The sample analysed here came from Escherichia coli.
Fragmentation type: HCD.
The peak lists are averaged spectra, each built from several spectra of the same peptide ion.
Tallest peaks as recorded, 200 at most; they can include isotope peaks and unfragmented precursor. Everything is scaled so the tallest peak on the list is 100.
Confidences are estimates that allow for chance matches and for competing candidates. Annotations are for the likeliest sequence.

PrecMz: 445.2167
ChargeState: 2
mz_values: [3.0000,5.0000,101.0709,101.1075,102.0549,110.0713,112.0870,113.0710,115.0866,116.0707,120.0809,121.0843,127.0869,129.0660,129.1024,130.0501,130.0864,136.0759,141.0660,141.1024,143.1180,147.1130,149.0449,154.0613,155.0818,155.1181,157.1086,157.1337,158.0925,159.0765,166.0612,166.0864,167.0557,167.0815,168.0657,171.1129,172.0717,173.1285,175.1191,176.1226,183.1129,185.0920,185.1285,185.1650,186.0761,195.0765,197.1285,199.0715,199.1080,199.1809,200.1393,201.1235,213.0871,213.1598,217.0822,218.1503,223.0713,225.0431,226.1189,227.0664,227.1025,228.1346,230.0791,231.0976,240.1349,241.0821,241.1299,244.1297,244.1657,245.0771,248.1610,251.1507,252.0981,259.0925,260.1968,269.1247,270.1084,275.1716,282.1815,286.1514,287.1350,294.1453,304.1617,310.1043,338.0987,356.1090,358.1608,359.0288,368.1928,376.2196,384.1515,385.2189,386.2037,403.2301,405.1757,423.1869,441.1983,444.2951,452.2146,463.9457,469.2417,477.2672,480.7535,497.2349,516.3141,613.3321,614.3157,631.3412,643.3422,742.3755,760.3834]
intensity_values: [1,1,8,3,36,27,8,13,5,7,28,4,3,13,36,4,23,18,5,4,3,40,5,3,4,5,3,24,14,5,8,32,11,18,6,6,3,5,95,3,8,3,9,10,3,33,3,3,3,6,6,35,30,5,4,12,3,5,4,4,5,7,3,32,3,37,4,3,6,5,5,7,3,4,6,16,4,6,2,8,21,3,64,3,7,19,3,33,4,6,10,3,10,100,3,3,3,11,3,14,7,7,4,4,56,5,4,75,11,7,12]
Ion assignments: y1 +R = 175.1191, y2 +E = 304.1617, y3 +V = 403.2301, y4 +L = 516.3141, y5 +D = 631.3412, y6 +E = 760.3834, b2 +EE = 259.0925, y1-H2O = 157.1086, y1-NH3 = 158.0925, y2-H2O = 286.1514, y2-NH3 = 287.1350, y3-H2O = 385.2189, y3-NH3 = 386.2037, y5-H2O = 613.3321, y5-NH3 = 614.3157, y6-H2O = 742.3755, b2-H2O = 241.0821, b3-H2O = 356.1090, a1 = 102.0549, a2 = 231.0976, int. LV-CO = 185.1650, int. LV = 213.1598, int. ED-CO = 217.0822, int. ED-H2O = 227.0664, int. ED = 245.0771, int. EDL = 358.1608, imm(R-NH3) = 112.0870, y1 13C = 176.1226
Suggested sequence: EEDLVER (prob. 0.99)
Mods: none | Elemental formula: C36H60N10O16 | Explained intensity: 46% | Protein match: Quinone oxidoreductase 1 (qorA, P28304) | Protein's organism: Escherichia coli | Order not fixed by the main ion series: none